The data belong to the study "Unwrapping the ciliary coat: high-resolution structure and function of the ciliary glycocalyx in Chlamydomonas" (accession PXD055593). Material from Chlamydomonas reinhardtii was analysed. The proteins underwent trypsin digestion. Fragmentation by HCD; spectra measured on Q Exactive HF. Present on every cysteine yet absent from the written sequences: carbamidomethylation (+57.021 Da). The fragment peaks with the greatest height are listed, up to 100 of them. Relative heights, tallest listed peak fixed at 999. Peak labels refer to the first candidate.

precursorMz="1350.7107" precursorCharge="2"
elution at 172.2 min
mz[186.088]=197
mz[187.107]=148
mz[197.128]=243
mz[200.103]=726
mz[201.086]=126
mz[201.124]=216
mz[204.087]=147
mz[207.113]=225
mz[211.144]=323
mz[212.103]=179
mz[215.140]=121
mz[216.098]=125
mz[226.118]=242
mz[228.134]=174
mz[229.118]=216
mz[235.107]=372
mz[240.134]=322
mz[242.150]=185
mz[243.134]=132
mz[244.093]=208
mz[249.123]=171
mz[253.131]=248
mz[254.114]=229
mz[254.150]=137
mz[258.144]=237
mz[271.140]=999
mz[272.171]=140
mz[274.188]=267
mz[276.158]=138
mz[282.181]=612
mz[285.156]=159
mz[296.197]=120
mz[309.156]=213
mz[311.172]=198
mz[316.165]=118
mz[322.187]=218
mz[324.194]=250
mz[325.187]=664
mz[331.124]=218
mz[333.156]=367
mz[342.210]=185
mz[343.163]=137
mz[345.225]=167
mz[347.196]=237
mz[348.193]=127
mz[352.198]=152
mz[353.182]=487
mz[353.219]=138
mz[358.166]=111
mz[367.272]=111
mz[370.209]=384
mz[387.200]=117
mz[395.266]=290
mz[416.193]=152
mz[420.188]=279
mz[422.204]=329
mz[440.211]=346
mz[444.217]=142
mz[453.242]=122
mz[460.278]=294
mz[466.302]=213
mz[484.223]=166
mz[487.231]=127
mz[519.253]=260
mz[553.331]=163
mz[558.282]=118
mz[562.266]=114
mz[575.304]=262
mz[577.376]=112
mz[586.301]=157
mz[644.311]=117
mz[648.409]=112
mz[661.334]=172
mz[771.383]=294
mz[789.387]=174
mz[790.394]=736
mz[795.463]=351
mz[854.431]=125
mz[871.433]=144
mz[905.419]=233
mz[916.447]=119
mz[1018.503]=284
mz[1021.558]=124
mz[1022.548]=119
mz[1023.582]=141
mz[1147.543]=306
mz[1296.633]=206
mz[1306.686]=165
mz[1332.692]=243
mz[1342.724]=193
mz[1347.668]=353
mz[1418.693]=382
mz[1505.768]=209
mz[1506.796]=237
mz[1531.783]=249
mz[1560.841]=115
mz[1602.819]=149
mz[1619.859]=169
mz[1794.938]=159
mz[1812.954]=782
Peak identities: 186.088 -> int. GQ; 187.107 -> int. VS; 197.128 -> int. VP; 200.103 -> b2; 201.086 -> int. AE; 201.124 -> int. SL; 207.113 -> int. SF-CO; 211.144 -> int. PL; 215.140 -> int. LE-CO; 216.098 -> int. SQ; 228.134 -> int. QV; 229.118 -> int. LD; 235.107 -> int. SF; 242.150 -> int. AAV; 243.134 -> int. LE; 244.093 -> int. QD; 253.131 -> b3-H2O; 254.114 -> b3-NH3; 258.144 -> y2-H2O; 271.140 -> b3; 276.158 -> y2; 282.181 -> int. PLA; 285.156 -> int. GQV; 325.187 -> int. QVP; 331.124 -> int. DSQ; 333.156 -> int. FGQ; 347.196 -> y3; 352.198 -> b4-H2O; 353.182 -> b4-NH3; 370.209 -> b4; 395.266 -> int. PLAL; 420.188 -> int. SFGQ; 440.211 -> b5-NH3; 460.278 -> y4; 466.302 -> int. PLALA; 553.331 -> int. PLALAS; 558.282 -> y5-NH3; 575.304 -> y5; 586.301 -> b6-H2O; 644.311 -> b7-NH3; 661.334 -> b7; 771.383 -> b8-H2O; 789.387 -> b8; 790.394 -> y7; 871.433 -> b9-NH3; 905.419 -> y8; 1018.503 -> y9; 1147.543 -> y10; 1347.668 -> y12; 1418.693 -> y13; 1531.783 -> y14; 1602.819 -> y15; 1794.938 -> y17-H2O; 1812.954 -> y17
Leading candidate: QAAVSFGQVPLALASLELDSQDLAEK
Assignment confidence: very high, 99%
Chemical formula: C119H194N30O41 | Calculated mass: 2699.4018 Da | Matched intensity: 66% | Backbone bonds with an ion: 18 of 25 | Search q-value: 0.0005 | Protein: Pyruvate kinase (CHLRE_05g234700v5, A0A2K3DST4) | Position in protein: 601-626